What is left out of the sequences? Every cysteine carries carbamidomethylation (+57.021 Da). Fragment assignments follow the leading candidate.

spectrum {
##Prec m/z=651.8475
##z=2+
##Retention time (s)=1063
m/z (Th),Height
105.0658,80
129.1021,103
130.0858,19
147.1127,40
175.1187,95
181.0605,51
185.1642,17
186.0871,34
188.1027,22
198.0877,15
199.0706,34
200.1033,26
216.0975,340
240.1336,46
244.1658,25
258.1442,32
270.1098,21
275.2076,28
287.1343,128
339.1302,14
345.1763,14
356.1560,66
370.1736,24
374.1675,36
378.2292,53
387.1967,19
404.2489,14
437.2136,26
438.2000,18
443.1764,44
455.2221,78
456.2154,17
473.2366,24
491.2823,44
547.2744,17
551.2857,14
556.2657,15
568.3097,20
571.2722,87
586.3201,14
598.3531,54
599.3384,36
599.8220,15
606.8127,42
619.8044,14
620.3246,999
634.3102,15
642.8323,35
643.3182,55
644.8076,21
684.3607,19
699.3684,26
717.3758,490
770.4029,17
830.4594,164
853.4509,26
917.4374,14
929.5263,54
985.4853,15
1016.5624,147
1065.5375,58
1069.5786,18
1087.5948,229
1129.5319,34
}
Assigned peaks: y1 +K at 147.1127, y2 +K at 275.2076, y3 +E at 404.2489, y4 +S at 491.2823, y5 +E at 620.3246, y6 +P at 717.3758, y7 +I at 830.4594, y8 +V at 929.5263, y9 +S at 1016.5624, y10 +A at 1087.5948, b2 +SQ at 216.0975, b3 +A at 287.1343, b4 +S at 374.1675, b5 +V at 473.2366, b6 +I at 586.3201, y1-H2O at 129.1021, y1-NH3 at 130.0858, y6-H2O at 699.3684, y10-H2O at 1069.5786, y11-NH3^2 at 599.8220, b2-H2O at 198.0877, b2-NH3 at 199.0706, b3-NH3 at 270.1098, b4-H2O at 356.1560, b5-H2O at 455.2221, b6-H2O at 568.3097, a2 at 188.1027, int(QA) at 200.1033, int(EK-H2O) at 240.1336, int(EK) at 258.1442, int(SEK) at 345.1763, int(PESE) at 443.1764, int(PESEK) at 571.2722
Likeliest peptide: SQASVIPESEKK
Certainty: very high, 99%
Other contenders: nothing close
Mods: none
Error: -1.7 ppm
Backbone bonds with an ion: 10 of 11
Neutral mass: 1301.680 Da
Residues the ladder does not order: S1-Q2

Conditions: Sample conditions: run type: standard. Precursor fragmentation: HCD. No biological sample was used; the peptides were synthesised.